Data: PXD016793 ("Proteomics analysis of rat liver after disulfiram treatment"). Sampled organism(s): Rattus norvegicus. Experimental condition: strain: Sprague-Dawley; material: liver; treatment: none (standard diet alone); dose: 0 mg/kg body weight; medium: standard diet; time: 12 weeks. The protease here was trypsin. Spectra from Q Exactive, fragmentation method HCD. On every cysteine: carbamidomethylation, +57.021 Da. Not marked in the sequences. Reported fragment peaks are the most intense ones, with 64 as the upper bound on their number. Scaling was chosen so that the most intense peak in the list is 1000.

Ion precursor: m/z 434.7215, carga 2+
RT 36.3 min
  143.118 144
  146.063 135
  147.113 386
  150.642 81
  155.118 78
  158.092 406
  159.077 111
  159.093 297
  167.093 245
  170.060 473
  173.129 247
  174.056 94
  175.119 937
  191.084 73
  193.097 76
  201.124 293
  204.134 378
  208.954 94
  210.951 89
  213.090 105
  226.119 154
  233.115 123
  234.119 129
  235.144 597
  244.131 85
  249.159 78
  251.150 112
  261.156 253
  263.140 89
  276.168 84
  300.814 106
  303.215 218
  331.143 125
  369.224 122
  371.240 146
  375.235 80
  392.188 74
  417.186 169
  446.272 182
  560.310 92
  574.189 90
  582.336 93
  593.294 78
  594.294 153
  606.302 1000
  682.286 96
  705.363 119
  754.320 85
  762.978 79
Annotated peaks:
175.119 y1+ +R
276.168 y2+ +T
375.235 y3+ +V
446.272 y4+ +A
606.302 y5+ +C
705.363 y6+ +V
263.140 b2+ +YV
158.092 y1-NH3+
235.144 a2+
331.143 VCA internal
Peptide call: YVCAVTR
Estimated probability: 99%
Calculated monoisotopic mass: 867.4273 Da
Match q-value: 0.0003